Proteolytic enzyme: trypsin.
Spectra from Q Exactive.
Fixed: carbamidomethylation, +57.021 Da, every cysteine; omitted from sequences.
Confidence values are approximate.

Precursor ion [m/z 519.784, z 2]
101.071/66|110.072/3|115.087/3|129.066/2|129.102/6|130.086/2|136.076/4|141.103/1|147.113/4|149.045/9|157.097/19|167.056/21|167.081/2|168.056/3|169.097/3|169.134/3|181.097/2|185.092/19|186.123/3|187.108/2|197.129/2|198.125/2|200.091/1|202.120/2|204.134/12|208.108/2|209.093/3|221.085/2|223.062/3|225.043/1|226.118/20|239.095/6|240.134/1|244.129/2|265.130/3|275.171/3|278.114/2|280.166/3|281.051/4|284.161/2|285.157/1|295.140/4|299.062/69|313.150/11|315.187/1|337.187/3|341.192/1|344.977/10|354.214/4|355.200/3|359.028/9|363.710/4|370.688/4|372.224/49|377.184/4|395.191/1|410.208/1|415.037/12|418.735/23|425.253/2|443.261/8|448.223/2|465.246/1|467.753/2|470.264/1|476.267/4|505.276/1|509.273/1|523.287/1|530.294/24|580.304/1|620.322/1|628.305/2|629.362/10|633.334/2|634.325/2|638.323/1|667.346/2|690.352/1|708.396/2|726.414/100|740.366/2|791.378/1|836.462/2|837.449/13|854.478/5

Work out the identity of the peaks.
147.113 y1 +K, 204.134 y2 +G, 275.171 y3 +A, 372.224 y4 +P, 443.261 y5 +A, 530.294 y6 +S, 629.362 y7 +V, 315.187 y7++, 726.414 y8 +P, 363.710 y8++, 854.478 y9 +Q, 476.267 y10++ +P, 185.092 b2 +SP, 313.150 b3 +Q, 410.208 b4 +P, 509.273 b5 +V, 667.346 b7 +SA, 129.102 y1-H2O, 130.086 y1-NH3, 186.123 y2-H2O, 187.108 y2-NH3, 354.214 y4-H2O, 355.200 y4-NH3, 708.396 y8-H2O, 836.462 y9-H2O, 837.449 y9-NH3, 418.735 y9-H2O++, 467.753 y10-NH3++, 167.081 b2-H2O, 295.140 b3-H2O, 157.097 a2, 285.157 a3, 129.066 internal-AG, 141.103 internal-AP-CO, 169.097 internal-AP, 169.134 internal-PV-CO, 197.129 internal-PV, 198.125 internal-PQ-CO, 226.118 internal-PQ, 240.134 internal-APA, 284.161 internal-PVS, 523.287 internal-PVSAPA, 101.071 Q immonium

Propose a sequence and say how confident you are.
SPQPVSAPAGK (prob. 99%)

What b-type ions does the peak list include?
b2, b3, b4, b5 and b7.

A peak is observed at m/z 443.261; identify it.
That's y5 at m/z 443.261, in other words the last 5 residues (APAGK), charge 1+.

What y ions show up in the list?
y1, y2, y3, y4, y5, y6, y7, y8, y9 and y10.

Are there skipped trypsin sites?
Missed cleavages: none.